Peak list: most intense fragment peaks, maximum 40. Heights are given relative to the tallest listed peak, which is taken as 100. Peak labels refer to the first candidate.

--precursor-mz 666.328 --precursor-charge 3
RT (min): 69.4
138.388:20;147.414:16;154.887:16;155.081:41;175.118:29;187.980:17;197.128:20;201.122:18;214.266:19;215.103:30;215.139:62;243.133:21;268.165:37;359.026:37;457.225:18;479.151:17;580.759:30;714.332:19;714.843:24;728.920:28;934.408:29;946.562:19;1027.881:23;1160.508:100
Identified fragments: 175.118 y1 | 934.408 y7 | 1160.508 y9 | 580.759 y9++ | 714.332 y12++ | 243.133 b2 | 457.225 b4 | 215.139 a2 | 155.081 internal-PG | 215.103 internal-VD | 268.165 internal-IPG
Proposed peptide: EIVDIPGLPESGEYHWR
Confidence: probable, 90%
Competing matches: none in contention
Elemental formula: C91H133N23O28; Theoretical neutral mass: 1995.9690 Da; Bond coverage: 6 of 16; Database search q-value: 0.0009; Neutral mass: 1995.962 Da; Stretches of unproven order: E1-I2, V3-D4, P6-L8, P9-E10, S11-W16

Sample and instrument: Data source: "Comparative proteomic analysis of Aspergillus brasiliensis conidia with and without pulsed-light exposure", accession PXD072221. The sample is from Aspergillus brasiliensis CBS 101740. Sample details: strain: CBS 101740; material: conidia; treatment: untreated control; dose: 0 J/cm2. Cleavage enzyme: trypsin. Mass spectrometer: Q Exactive HF.